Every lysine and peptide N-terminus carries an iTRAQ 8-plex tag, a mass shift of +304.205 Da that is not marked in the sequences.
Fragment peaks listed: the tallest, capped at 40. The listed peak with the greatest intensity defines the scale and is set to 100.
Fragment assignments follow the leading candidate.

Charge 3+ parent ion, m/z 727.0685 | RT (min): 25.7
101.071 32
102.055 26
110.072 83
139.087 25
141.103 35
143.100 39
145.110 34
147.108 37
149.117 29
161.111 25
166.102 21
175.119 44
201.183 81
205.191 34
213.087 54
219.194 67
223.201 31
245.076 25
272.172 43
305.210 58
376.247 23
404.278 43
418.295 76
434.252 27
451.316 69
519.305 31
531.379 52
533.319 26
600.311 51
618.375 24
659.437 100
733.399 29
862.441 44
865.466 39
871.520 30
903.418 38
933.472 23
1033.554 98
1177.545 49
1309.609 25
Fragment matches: 101.071 -> imm. Q; 110.072 -> imm. H; 175.119 -> y(1); 272.172 -> y(2); 305.210 -> tag ion; 418.295 -> b(1); 531.379 -> b(2); 659.437 -> b(3); 865.466 -> y(8); 871.520 -> b(5); 1033.554 -> y(10)
Potential peptides:
- LLQPDFQPAGASQLHPR | 0.99
Matched intensity: 38%; Cleavages seen: 8 of 16; Neutral mass: 2178.184 Da; Stretches of unproven order: P4-D5, F6-Q7, P8-A9, G10-H15

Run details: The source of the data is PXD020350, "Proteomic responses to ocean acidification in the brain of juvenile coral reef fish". The sample under study is from Acanthochromis polyacanthus. Experimental condition: material: whole brain; time: juvenile, 5 weeks old; extract: protein, tryptic peptides, SCX fractionated; mixed channels: control and elevated CO2 (short-term, long-term, inter-generational) for sensitive and tolerant parental phenotypes. Digestion protease: trypsin. The instrument in this experiment was Q Exactive HF.